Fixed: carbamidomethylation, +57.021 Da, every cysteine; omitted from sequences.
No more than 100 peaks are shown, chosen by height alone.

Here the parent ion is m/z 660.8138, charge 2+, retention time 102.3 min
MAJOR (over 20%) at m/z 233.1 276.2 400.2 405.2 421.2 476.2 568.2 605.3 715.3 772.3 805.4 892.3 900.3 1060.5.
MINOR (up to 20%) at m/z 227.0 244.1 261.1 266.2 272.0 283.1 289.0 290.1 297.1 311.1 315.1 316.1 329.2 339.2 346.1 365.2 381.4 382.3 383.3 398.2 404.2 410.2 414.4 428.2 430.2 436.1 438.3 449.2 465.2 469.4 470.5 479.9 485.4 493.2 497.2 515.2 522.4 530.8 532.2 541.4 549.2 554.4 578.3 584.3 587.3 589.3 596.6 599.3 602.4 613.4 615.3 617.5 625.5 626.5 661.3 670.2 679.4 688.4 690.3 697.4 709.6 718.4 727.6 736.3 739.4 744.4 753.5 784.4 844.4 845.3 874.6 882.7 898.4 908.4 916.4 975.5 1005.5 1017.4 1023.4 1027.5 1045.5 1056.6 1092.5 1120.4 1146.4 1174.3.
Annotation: y2 at 276.2, y3 at 405.2, y4 at 568.2, y5 at 715.3, y6 at 772.3, y7 at 900.3, y8 at 1060.5, y8^2 at 530.8, b2 at 261.1, b3 at 421.2, b4 at 549.2, b6 at 753.5, b7 at 916.4, b8 at 1045.5, b9 at 1146.4, b4-NH3 at 532.2, b6-NH3 at 736.3, b7-H2O at 898.4, b8-H2O at 1027.5, a2 at 233.1, a8 at 1017.4
Proposed sequence: FICQGFYETR
Confidence in the match: 99%
Alternatives: none in contention
Precursor error: +12.2 ppm
Backbone bonds with an ion: 8 of 9
Species: Leishmania donovani
Order not fixed by the main ion series: F1-I2

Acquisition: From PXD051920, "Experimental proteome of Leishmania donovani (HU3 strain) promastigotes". Derived from Leishmania donovani. Sample details: strain: HU3; material: promastigote cells; time: mid-logarithmic growth phase; medium: RPMI with 10% fetal bovine serum and hemin. Cleaved with trypsin. Spectra were acquired on LTQ Orbitrap Velos. Fragments were measured at unit resolution, so match them within 0.5 m/z.